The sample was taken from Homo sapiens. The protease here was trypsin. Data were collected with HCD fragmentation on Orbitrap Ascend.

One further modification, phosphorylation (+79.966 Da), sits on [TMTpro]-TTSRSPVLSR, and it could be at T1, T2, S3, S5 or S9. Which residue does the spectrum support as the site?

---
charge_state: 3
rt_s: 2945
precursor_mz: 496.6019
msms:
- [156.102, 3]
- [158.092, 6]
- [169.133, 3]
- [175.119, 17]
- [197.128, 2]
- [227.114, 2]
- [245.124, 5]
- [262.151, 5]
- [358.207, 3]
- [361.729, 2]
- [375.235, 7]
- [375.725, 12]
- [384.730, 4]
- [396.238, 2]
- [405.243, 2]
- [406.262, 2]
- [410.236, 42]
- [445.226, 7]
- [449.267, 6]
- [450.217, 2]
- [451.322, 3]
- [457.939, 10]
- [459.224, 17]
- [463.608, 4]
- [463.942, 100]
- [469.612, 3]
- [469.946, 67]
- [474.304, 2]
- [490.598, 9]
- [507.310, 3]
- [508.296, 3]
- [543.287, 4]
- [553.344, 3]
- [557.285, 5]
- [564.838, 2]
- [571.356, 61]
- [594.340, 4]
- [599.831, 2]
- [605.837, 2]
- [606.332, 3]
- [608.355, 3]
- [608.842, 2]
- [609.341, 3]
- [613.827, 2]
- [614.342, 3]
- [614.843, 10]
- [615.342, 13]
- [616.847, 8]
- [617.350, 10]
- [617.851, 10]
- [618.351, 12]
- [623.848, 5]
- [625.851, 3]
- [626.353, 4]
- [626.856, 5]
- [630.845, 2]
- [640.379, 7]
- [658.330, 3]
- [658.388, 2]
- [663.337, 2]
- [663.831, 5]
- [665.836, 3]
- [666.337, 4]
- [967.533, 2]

Position of the modification: S5. Written out: [TMTpro]-TTSRS[Phospho]PVLSR. The fragment evidence, b4 2+ at 375.725 and b3 at 594.340, agrees with S5 but not with S3. ion(s): b4 2+ at 375.725, b2 at 507.310 and b3 at 594.340 | fits: S5 | does not fit: T2. Localization to S5 is in line with b4 2+ at 375.725, b2 at 507.310 and b3 at 594.340; localization to T1 is not.

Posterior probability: 99%
Identified fragments: 175.119 [y1] | 262.151 [y2] | 375.235 [y3] | 474.304 [y4] | 571.356 [y5] | 406.262 [b1] | 507.310 [b2] | 594.340 [b3] | 375.725 [b4 2+] | 459.224 [b5 2+] | 557.285 [b7 2+] | 613.827 [b8 2+] | 158.092 [y1-NH3] | 245.124 [y2-NH3] | 358.207 [y3-NH3] | 553.344 [y5-H2O] | 640.379 [y6-H3PO4] | 410.236 [b5-H3PO4 2+] | 450.217 [b5-H2O 2+] | 508.296 [b7-H3PO4 2+] | 564.838 [b8-H3PO4 2+] | 608.355 [b9-H3PO4 2+] | 463.942 [p-H3PO4 3+] | 490.598 [p-H2O 3+] | 169.133 [int. PV-CO] | 197.128 [int. PV]